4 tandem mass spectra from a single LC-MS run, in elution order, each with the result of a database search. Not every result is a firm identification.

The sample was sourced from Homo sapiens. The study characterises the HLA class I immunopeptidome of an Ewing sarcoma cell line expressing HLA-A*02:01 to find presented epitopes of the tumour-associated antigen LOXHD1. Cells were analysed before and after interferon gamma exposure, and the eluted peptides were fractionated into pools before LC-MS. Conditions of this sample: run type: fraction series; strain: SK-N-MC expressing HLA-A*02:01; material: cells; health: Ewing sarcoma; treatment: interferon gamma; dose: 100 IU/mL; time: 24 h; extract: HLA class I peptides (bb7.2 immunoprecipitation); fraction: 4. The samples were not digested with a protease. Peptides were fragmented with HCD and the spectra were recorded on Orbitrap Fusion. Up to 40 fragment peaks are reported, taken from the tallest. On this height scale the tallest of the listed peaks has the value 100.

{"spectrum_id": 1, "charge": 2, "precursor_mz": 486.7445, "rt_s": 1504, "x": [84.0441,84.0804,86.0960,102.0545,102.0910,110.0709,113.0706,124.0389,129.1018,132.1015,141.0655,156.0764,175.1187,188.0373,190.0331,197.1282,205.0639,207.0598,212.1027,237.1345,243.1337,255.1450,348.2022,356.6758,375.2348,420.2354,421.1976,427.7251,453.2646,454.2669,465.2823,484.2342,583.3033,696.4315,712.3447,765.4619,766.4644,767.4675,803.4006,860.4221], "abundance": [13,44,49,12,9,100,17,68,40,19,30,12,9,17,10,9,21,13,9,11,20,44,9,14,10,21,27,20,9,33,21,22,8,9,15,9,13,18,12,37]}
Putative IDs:
1. KM[Oxidation]AHVEEL (moderate)
Precursor neutral mass: 971.474 Da
Explained peaks: {"H immonium": 110.0709, "L/I immonium": 86.0960, "K-NH3 immonium": 84.0804, "b7 2+": 421.1976, "b4": 484.2342, "b4-CH4SO": 420.2354, "y2-H2O": 243.1337, "y1": 132.1015, "b6": 712.3447, "b6 2+": 356.6758, "E-H2O immonium": 84.0441, "E immonium": 102.0545, "b5": 583.3033}

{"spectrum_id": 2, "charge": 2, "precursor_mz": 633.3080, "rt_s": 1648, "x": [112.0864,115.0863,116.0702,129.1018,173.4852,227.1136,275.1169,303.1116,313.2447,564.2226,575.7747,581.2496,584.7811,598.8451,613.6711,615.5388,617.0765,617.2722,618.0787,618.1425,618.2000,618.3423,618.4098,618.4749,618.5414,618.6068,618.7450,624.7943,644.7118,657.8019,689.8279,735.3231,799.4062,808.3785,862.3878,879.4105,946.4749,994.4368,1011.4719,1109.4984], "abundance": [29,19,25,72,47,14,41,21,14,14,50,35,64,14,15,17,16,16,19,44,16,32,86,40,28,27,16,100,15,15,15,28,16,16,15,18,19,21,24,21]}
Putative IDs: not identified
Precursor neutral mass: 1264.601 Da

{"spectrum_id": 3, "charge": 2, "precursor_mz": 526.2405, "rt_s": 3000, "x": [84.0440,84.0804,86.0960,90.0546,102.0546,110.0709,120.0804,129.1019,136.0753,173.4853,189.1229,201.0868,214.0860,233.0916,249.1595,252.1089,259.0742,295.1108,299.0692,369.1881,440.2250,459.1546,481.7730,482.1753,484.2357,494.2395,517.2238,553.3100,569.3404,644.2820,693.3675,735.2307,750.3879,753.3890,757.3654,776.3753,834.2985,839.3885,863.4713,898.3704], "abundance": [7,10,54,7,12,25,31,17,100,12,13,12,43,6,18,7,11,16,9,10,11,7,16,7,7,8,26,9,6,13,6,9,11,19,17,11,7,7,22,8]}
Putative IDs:
1. FM[Oxidation]IAHCTAAA (low)
Precursor neutral mass: 1050.466 Da
Explained peaks: {"L/I immonium": 86.0960, "F immonium": 120.0804, "precursor-H2O 2+": 517.2238, "H immonium": 110.0709, "y8": 757.3654, "b2": 295.1108, "y7": 644.2820, "precursor-CH4SO 2+": 494.2395, "y1": 90.0546}

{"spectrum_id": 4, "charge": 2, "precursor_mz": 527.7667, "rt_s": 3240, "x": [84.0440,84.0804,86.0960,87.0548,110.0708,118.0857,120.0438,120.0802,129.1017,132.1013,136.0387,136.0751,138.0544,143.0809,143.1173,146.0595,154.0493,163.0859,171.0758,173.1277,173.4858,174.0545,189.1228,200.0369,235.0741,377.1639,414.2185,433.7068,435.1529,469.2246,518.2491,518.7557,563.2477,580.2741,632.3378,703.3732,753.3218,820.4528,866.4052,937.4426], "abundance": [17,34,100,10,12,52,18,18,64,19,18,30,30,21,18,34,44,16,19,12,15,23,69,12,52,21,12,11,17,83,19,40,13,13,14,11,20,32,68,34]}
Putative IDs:
1. TINVGFSM[Oxidation]AV (moderate)
Precursor neutral mass: 1053.519 Da
Explained peaks: {"L/I immonium": 86.0960, "y2": 189.1228, "b8": 866.4052, "y1": 118.0857, "precursor-H2O 2+": 518.7557, "b9": 937.4426, "F immonium": 120.0802, "b6": 632.3378, "N immonium": 87.0548}